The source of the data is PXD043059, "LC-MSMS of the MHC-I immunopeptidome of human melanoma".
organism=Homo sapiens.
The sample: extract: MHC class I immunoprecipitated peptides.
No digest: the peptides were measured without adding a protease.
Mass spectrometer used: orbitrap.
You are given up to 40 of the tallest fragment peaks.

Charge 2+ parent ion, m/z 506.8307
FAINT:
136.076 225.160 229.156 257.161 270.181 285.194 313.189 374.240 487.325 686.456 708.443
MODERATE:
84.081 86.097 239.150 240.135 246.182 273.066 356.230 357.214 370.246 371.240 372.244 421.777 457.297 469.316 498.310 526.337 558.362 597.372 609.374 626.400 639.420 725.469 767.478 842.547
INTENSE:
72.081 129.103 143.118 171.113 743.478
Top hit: GLVGKAIQKV (99%)
Modifications: none
Precursor mass error: +2.7 ppm
Order taken from the database: G1-L2, K9-V10
Ion assignments: 143.12 a2 | 72.08 V immonium | 743.48 y7 | 171.11 b2 | 246.18 y2 | 421.78 y8 2+ | 86.10 L/I immonium | 84.08 K-NH3 immonium | 372.24 y7 2+ | 842.55 y8 | 639.42 b7 | 558.36 y5 | 526.34 b6 | 767.48 b8 | 356.23 y3-H2O | 469.32 y4-H2O | 357.21 y3-NH3 | 370.25 internal-IQK | 270.18 b3 | 257.16 internal-QK | 374.24 y3 | 285.19 internal-VGK | 313.19 internal-AIQ | 686.46 y6 | 229.16 y2-NH3 | 487.33 y4